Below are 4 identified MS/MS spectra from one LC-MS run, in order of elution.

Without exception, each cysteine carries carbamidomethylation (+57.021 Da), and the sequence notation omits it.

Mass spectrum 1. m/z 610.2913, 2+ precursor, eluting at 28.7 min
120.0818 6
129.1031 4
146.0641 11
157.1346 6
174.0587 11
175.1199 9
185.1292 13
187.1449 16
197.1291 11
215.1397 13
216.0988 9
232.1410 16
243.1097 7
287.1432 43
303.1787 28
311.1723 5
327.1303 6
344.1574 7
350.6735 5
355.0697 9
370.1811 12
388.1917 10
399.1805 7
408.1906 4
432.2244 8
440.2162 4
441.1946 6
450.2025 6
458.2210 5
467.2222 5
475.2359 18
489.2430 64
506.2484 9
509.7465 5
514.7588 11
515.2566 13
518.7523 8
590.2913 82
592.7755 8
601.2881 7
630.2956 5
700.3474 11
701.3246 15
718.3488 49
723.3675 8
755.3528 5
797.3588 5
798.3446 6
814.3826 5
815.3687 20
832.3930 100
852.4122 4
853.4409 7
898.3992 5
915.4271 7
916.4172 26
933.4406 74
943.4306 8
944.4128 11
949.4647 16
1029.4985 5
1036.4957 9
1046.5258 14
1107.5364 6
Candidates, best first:
1. [+42.0106]-MLTNQTGEAGR (99%)
Peak labels:
| m/z | ion |
|---|---|
| 146.06 | a1 |
| 174.06 | b1 |
| 175.12 | y1 |
| 187.14 | int. LT-CO |
| 197.13 | int. LT-H2O |
| 215.14 | int. LT |
| 216.10 | int. TN |
| 232.14 | y2 |
| 243.11 | int. NQ |
| 287.14 | b2 |
| 303.18 | y3 |
| 344.16 | int. TNQ |
| 350.67 | y7-H2O 2+ |
| 370.18 | b3-H2O |
| 388.19 | b3 |
| 408.19 | y8-NH3 2+ |
| 432.22 | y4 |
| 458.22 | y9-H2O 2+ |
| 467.22 | y9 2+ |
| 489.24 | y5 |
| 514.76 | y10-H2O 2+ |
| 515.26 | y10-NH3 2+ |
| 590.29 | y6 |
| 601.29 | p-H2O 2+ |
| 630.30 | b5 |
| 701.32 | y7-NH3 |
| 718.35 | y7 |
| 814.38 | y8-H2O |
| 815.37 | y8-NH3 |
| 832.39 | y8 |
| 915.43 | y9-H2O |
| 916.42 | y9-NH3 |
| 933.44 | y9 |
| 1029.50 | y10-NH3 |
| 1046.53 | y10 |

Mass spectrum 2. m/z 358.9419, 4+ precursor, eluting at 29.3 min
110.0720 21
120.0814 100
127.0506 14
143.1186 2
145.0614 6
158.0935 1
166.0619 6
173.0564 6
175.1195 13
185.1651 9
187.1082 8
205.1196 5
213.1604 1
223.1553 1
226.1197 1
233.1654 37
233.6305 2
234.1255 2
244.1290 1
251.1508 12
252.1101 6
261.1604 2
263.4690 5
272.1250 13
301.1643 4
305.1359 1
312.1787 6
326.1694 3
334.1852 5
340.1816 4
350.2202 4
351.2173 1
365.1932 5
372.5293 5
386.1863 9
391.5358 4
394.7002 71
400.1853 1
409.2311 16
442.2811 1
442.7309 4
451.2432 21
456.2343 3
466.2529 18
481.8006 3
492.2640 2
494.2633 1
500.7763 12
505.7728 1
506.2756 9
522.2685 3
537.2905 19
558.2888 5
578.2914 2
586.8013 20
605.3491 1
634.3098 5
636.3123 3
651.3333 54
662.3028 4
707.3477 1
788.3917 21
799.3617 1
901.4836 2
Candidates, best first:
1. FIGDVIHNAGPHR (99%)
Peak labels:
| m/z | ion |
|---|---|
| 110.07 | immonium H |
| 120.08 | immonium F |
| 145.06 | int. GD-CO |
| 158.09 | y1-NH3 |
| 173.06 | int. GD |
| 175.12 | y1 |
| 185.17 | int. VI-CO |
| 205.12 | y3 2+ |
| 213.16 | int. VI |
| 223.16 | int. IH-CO |
| 226.12 | int. AGP |
| 233.17 | a2 |
| 233.63 | y4 2+ |
| 251.15 | int. IH |
| 252.11 | int. HN |
| 261.16 | b2 |
| 263.47 | y7 3+ |
| 272.13 | int. GDV |
| 301.16 | y8 3+ |
| 312.18 | y2 |
| 326.17 | y6 2+ |
| 334.19 | y9 3+ |
| 350.22 | int. VIH |
| 365.19 | int. IHN |
| 372.53 | y10 3+ |
| 386.19 | y7-NH3 2+ |
| 391.54 | y11 3+ |
| 394.70 | y7 2+ |
| 409.23 | y3 |
| 442.73 | y8-NH3 2+ |
| 451.24 | y8 2+ |
| 466.25 | y4 |
| 492.26 | y9-NH3 2+ |
| 500.78 | y9 2+ |
| 537.29 | y5 |
| 558.29 | y10 2+ |
| 578.29 | y11-NH3 2+ |
| 586.80 | y11 2+ |
| 634.31 | y6-NH3 |
| 651.33 | y6 |
| 788.39 | y7 |
| 901.48 | y8 |

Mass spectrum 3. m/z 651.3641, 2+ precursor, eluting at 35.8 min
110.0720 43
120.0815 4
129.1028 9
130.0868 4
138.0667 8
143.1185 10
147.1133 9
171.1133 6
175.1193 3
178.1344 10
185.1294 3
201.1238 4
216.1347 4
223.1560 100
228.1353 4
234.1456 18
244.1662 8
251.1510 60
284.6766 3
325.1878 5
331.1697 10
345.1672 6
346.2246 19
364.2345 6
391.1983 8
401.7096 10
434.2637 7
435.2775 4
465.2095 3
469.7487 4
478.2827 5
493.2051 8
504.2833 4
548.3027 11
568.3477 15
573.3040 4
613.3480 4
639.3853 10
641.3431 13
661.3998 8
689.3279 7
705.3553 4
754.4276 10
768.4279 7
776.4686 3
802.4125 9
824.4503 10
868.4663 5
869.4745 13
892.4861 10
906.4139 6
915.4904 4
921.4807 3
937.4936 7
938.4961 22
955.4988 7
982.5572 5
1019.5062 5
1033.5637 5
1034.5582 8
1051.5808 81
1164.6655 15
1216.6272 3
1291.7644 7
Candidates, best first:
1. HILNYLNSLSK (99%)
Peak labels:
| m/z | ion |
|---|---|
| 110.07 | immonium H |
| 129.10 | y1-H2O |
| 130.09 | y1-NH3 |
| 147.11 | y1 |
| 201.12 | int. SL |
| 216.13 | y2-H2O |
| 223.16 | a2 |
| 228.14 | int. LN |
| 234.15 | y2 |
| 251.15 | b2 |
| 346.22 | b3-H2O |
| 364.23 | b3 |
| 391.20 | int. LNY |
| 434.26 | y4 |
| 469.75 | y8 2+ |
| 478.28 | b4 |
| 504.28 | int. ILNY |
| 548.30 | y5 |
| 613.35 | a5 |
| 641.34 | b5 |
| 661.40 | y6 |
| 754.43 | b6 |
| 824.45 | y7 |
| 868.47 | b7 |
| 921.48 | y8-NH3 |
| 937.49 | b8-H2O |
| 938.50 | y8 |
| 955.50 | b8 |
| 1033.56 | y9-H2O |
| 1034.56 | y9-NH3 |
| 1051.58 | y9 |
| 1164.67 | y10 |

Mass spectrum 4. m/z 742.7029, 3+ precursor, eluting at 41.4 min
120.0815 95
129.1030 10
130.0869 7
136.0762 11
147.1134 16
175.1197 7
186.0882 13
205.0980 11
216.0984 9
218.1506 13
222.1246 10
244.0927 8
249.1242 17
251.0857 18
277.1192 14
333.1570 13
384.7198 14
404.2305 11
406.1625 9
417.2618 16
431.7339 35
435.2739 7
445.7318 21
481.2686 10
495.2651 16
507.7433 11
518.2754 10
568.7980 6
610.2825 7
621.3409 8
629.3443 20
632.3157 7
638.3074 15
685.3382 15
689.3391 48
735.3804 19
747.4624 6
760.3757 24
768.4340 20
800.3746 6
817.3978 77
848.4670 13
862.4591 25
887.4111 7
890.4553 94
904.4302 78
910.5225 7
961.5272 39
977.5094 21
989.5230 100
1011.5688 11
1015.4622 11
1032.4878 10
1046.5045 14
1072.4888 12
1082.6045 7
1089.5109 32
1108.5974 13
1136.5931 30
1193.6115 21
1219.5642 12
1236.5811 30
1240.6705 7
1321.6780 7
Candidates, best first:
1. IFRPDNFVFGQSGAGNNWAK selected as M+1 (90%)
Peak labels:
| m/z | ion |
|---|---|
| 120.08 | immonium F |
| 129.10 | y1-H2O |
| 130.09 | y1-NH3 |
| 147.11 | y1 |
| 186.09 | int. GQ |
| 205.10 | int. FG |
| 216.10 | int. QS |
| 218.15 | y2 |
| 333.16 | int. FGQ |
| 404.23 | y3 |
| 417.26 | b3 |
| 445.73 | b7 2+ |
| 495.27 | b8 2+ |
| 507.74 | y10-H2O 2+ |
| 518.28 | y4 |
| 568.80 | b9 2+ |
| 610.28 | y12-NH3 2+ |
| 629.34 | b5 |
| 632.32 | y5 |
| 689.34 | y6 |
| 760.38 | y7 |
| 800.37 | y8-NH3 |
| 817.40 | y8 |
| 862.46 | a7 |
| 887.41 | y9-NH3 |
| 890.46 | b7 |
| 904.43 | y9 |
| 961.53 | a8 |
| 989.52 | b8 |
| 1015.46 | y10-NH3 |
| 1032.49 | y10 |
| 1072.49 | y11-NH3 |
| 1089.51 | y11 |
| 1108.60 | a9 |
| 1136.59 | b9 |
| 1193.61 | b10 |
| 1219.56 | y12-NH3 |
| 1236.58 | y12 |
| 1321.68 | b11 |

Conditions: Sample origin: Homo sapiens. MS2 fragmentation method: HCD.